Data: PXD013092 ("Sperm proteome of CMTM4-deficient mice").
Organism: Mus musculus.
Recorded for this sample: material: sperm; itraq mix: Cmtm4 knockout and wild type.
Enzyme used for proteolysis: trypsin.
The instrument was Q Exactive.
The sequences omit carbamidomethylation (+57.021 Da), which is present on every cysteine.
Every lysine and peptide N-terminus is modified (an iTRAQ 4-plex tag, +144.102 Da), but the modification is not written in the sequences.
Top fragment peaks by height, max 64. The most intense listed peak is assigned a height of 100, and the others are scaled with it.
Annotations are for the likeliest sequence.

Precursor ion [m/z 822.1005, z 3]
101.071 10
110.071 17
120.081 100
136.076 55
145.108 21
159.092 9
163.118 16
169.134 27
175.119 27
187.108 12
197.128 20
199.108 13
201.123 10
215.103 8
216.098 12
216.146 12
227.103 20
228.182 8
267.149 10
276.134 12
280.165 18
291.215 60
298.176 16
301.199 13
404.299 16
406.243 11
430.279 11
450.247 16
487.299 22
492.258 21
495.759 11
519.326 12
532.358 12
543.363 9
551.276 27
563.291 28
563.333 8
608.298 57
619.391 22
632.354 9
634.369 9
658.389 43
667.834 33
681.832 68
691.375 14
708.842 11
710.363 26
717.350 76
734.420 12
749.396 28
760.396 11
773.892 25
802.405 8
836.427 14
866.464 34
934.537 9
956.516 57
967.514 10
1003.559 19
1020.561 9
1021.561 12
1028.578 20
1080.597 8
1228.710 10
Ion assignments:
* 291.215 = y(1) +K
* 406.243 = y(2) +D
* 519.326 = y(3) +L
* 691.375 = y(5) +GD
* 430.279 = b(3) +VSV
* 543.363 = b(4) +L
* 658.389 = b(5) +D
* 934.537 = b(7) +YL
* 1021.561 = b(8) +S
* 802.405 = y(6)-NH3
* 1003.559 = b(8)-H2O
* 101.071 = imm. Q
* 136.076 = imm. Y
* 145.108 = cleaved tag
Possible peptides:
* VSVLDYLSYAVYQQGDLDK | firm
Modified residues: only the fixed ones
Elemental formula: C107[13C]6H174N24[15N]2O35
Calculated monoisotopic mass: 2463.2777 Da
Error: +0.8 ppm
Share of listed intensity explained: 21%
Bonds covered: 9 of 18
From protein: Prolyl 4-hydroxylase subunit alpha-1 (P4ha1, Q60715)
Neutral mass: 2463.280 Da